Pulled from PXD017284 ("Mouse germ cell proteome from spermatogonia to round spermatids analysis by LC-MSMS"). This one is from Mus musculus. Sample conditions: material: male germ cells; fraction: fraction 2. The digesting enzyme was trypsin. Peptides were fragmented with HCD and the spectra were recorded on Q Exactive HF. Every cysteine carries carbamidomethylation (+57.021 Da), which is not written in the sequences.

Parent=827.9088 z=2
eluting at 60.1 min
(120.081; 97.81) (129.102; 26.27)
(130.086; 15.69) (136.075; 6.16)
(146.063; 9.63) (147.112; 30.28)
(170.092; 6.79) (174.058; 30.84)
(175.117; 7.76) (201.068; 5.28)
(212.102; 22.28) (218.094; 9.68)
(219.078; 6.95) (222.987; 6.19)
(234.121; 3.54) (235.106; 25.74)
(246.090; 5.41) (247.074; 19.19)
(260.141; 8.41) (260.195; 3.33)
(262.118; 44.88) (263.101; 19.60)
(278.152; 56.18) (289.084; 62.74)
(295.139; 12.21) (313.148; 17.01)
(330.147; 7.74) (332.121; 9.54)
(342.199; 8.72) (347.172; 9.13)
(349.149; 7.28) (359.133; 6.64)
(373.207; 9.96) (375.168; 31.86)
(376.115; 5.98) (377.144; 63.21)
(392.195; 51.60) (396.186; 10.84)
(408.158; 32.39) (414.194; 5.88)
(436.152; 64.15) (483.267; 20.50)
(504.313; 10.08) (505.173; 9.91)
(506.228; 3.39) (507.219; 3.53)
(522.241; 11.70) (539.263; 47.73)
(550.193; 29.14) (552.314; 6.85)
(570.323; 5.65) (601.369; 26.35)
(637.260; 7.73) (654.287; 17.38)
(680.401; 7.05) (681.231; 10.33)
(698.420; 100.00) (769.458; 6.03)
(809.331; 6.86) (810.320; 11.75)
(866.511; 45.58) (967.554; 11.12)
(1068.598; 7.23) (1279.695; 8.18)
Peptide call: MDEPNTTPAPPPFLK
Conf.: near certain, 99%
PTMs: none; Share of listed intensity explained: 36%; Bond coverage: 11 of 14; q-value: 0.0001; Source protein: Zinc finger matrin-type protein 1 (Zmat1, Q3V0C1); Precursor neutral mass: 1653.803 Da
Interpreted peaks: Imm-F at 120.081 | y1-H2O at 129.102 | y1-NH3 at 130.086 | y1 at 147.112 | a2 at 219.078 | b2 at 247.074 | y2 at 260.195 | int(PNT-H2O) at 295.139 | int(PNT) at 313.148 | b3 at 376.115 | int(PNTT) at 414.194 | y4 at 504.313 | int(PPPFL) at 552.314 | y5 at 601.369 | y6 at 698.420 | y7 at 769.458 | y8 at 866.511 | y9 at 967.554 | y10 at 1068.598 | y12 at 1279.695